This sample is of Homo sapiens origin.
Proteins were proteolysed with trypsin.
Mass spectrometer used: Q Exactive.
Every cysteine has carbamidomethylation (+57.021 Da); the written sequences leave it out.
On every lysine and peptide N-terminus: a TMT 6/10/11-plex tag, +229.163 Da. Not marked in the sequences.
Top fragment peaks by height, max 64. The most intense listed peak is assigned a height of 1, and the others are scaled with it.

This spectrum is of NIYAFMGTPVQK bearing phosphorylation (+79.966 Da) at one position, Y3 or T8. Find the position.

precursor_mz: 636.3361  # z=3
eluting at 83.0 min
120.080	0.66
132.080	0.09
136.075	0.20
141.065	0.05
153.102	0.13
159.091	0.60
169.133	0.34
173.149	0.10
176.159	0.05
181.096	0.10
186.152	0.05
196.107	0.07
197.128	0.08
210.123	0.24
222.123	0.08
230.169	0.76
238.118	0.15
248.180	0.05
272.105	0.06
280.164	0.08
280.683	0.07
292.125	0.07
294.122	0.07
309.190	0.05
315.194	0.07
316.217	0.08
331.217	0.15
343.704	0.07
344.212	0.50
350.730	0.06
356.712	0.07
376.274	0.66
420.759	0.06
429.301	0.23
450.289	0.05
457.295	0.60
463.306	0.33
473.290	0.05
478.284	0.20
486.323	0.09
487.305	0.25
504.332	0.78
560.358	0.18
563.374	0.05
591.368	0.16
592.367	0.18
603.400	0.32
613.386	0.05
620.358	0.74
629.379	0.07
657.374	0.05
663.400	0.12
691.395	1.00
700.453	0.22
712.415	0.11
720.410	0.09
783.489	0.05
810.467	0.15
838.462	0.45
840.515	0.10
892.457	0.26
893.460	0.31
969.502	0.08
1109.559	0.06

Position of the modification: T8. Written out: NIYAFMGT(ph)PVQK. The site that agrees with b3 at 620.358, b4 at 691.395 and b5 at 838.462 is T8 and not Y3.

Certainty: 99%
What each peak is:
y1: 376.274
y2: 504.332
y3: 603.400
y4: 700.453
y4++: 350.730
b1: 344.212
b2: 457.295
b3: 620.358
b4: 691.395
b5: 838.462
b6: 969.502
y2-H2O: 486.323
y2-NH3: 487.305
y5-H3PO4: 783.489
y6-H3PO4: 840.515
y6-H3PO4++: 420.759
b8-H3PO4: 1109.559
a1: 316.217
a2: 429.301
a3: 592.367
a4: 663.400
a5: 810.467
internal PV-CO: 169.133
internal PV: 197.128
Imm-F: 120.080
Imm-Y: 136.075
cleaved tag: 230.169